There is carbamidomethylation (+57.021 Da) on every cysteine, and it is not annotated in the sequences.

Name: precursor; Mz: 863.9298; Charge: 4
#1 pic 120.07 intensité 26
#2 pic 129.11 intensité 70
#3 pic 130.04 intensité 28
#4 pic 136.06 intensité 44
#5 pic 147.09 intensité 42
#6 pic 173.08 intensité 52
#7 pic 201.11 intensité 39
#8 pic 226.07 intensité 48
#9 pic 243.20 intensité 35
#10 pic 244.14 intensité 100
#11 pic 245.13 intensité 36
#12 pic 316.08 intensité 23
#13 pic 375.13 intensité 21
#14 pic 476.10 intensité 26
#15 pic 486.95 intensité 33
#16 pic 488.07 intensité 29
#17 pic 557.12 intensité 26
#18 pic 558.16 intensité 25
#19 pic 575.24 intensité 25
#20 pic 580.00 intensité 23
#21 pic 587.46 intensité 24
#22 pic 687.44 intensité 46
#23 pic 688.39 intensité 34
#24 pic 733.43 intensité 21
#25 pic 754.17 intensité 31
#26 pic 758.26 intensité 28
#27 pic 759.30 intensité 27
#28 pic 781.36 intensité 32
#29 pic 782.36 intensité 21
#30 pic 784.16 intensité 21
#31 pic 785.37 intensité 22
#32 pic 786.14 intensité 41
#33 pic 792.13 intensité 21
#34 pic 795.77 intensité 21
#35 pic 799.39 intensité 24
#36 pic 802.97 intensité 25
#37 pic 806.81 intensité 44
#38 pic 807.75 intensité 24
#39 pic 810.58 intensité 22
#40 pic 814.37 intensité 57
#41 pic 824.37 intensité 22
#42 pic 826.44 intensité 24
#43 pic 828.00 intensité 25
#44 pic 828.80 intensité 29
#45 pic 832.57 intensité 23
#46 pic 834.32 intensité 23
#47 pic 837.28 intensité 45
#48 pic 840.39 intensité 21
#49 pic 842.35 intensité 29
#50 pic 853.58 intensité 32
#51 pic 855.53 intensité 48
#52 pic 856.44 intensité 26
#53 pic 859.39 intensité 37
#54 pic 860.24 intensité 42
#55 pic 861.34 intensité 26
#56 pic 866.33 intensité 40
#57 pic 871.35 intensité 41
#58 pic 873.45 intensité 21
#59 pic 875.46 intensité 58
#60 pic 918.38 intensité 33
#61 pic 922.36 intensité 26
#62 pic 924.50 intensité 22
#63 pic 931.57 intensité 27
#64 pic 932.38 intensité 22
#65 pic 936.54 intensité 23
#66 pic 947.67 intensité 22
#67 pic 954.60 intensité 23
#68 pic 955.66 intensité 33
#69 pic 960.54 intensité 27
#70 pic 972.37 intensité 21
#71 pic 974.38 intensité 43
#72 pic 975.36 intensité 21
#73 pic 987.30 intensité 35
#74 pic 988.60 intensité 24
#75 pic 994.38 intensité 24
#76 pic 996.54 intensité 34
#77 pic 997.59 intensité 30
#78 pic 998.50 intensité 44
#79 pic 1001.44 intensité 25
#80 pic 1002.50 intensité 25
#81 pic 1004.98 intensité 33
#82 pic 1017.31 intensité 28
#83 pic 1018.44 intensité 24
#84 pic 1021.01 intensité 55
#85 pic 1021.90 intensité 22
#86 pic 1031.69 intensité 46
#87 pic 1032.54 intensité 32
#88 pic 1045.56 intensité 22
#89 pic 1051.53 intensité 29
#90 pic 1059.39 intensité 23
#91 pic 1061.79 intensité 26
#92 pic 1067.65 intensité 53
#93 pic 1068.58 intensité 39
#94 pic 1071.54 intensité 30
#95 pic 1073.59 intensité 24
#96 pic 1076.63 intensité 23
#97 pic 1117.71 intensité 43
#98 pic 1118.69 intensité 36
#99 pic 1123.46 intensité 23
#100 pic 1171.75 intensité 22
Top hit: SLNKDEALTSCTAAQLHFILQHHFDVTMPK
Assignment confidence: 0.99
Elemental formula: C152H238N42O46S2 | Calculated mass: 3451.7017 Da | Mass error: -3.4 ppm | Taxon: Drosophila melanogaster | Residues the ladder does not order: S1-L2, N3-E6, T12-A13, A14-Q15, L16-F18, I19-Q21, F24-D25
Matched peaks: 120.07: imm. F; 129.11: y1-18; 147.09: y1; 173.08: a2; 201.11: b2; 226.07: y2-18; 244.14: y2; 375.13: y3; 476.10: y4; 486.95: b9^2+; 575.24: y5; 687.44: b6; 758.26: b7; 795.77: b15^2+; 828.00: y21^3+; 837.28: y7; 859.39: precursor-18^4+; 871.35: b8; 972.37: b9; 974.38: y8; 975.36: y8 13C; 994.38: b18^2+; 1031.69: y17^2+; 1059.39: b10; 1117.71: y19^2+; 1171.75: b21^2+

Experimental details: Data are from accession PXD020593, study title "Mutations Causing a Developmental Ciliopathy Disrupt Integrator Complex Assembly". Species listed for the study: Drosophila melanogaster and Homo sapiens. Digest: trypsin. Recorded on Orbitrap Fusion. Fragment tolerance: 0.5 m/z.